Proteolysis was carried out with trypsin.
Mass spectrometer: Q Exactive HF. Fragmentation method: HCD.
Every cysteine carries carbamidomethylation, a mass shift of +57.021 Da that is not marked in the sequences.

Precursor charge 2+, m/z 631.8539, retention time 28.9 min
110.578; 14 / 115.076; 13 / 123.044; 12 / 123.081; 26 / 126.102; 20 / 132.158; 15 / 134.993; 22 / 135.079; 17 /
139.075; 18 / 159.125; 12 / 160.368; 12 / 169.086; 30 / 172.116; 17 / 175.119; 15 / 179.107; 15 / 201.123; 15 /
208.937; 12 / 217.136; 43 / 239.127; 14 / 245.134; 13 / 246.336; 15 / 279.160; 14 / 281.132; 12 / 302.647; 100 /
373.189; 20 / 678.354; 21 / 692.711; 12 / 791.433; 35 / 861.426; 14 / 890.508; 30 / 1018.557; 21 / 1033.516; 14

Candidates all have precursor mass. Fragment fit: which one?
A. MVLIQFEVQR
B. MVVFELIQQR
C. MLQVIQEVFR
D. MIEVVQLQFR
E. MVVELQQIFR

The peptide is MLQVIQEVFR (C). b and y ion matches: 2 for A, 1 for B, 7 for C, 3 for D and 1 for E.

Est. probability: 99%
Explained peaks: y1+ at 175.119; y5+ at 678.354; y6+ at 791.433; y7+ at 890.508; y8+ at 1018.557; b2+ at 245.134; b3+ at 373.189; a2+ at 217.136